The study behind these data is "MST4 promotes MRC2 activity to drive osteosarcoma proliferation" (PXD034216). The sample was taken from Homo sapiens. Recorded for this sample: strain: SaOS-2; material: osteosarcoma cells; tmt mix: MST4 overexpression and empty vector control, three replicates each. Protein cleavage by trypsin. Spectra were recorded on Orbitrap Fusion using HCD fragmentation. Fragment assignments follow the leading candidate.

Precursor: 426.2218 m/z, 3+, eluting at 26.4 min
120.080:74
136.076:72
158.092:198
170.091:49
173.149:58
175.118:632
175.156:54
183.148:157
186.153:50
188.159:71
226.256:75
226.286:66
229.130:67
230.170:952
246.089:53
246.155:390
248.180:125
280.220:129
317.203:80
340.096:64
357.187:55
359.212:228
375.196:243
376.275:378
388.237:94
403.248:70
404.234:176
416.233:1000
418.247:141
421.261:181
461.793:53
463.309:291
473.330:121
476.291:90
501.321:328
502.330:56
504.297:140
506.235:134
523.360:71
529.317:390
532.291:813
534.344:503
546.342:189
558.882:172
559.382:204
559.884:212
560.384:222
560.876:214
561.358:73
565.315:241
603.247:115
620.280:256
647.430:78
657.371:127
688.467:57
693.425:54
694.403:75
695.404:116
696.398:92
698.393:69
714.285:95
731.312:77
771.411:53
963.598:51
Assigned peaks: 175.12 = y1, 246.16 = y2, 375.20 = y3, 506.24 = y4, 620.28 = y5, 359.21 = b1, 416.23 = b2, 529.32 = b3, 657.37 = b4, 771.41 = b5, 158.09 = y1-NH3, 229.13 = y2-NH3, 357.19 = y3-H2O, 603.25 = y5-NH3, 731.31 = y6-NH3, 388.24 = a2, 501.32 = a3, 230.17 = whole tag
Putative IDs:
1. [+229.1629]-EGLQNMEAR	almost certain, 99%
Formula: C49[13C]4H90N15[15N]O18S; Calculated monoisotopic mass: 1275.6444 Da; Precursor error: -0.7 ppm; Explained intensity: 45%; Bonds covered: 8 of 8; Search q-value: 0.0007; Species: Homo sapiens; Residues the ladder does not order: none